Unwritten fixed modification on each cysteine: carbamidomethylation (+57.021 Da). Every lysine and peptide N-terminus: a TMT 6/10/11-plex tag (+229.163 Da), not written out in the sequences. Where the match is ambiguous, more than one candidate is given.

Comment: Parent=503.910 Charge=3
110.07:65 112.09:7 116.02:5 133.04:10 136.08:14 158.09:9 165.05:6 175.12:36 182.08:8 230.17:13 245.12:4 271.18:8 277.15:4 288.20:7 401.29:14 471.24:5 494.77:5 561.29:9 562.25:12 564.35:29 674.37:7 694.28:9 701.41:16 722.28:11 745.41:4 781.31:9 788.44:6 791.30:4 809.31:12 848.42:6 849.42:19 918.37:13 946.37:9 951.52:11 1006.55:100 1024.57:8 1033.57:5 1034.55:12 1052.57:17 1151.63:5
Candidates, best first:
#1 DCGCSHYIIR (99%)
Modified residues: only the fixed ones
Monoisotopic mass: 1508.7067 Da
Intensity explained: 57%
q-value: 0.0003
Measured neutral mass: 1508.708 Da
Ions assigned: 110.07 [imm. H] | 112.09 [imm. R-17] | 133.04 [imm. C(cam)] | 136.08 [imm. Y] | 158.09 [y1-17] | 175.12 [y1] | 230.17 [intact tag] | 271.18 [y2-17] | 277.15 [internal YI] | 288.20 [y2] | 401.29 [y3] | 562.25 [b3] | 564.35 [y4] | 694.28 [a4] | 701.41 [y5] | 722.28 [b4] | 781.31 [a5] | 788.44 [y6] | 791.30 [b5-18] | 809.31 [b5] | 918.37 [a6] | 946.37 [b6]

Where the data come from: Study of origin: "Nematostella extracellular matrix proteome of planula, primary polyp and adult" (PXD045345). Sample: Nematostella vectensis. The digestion used trypsin. The measurements were made on Q Exactive.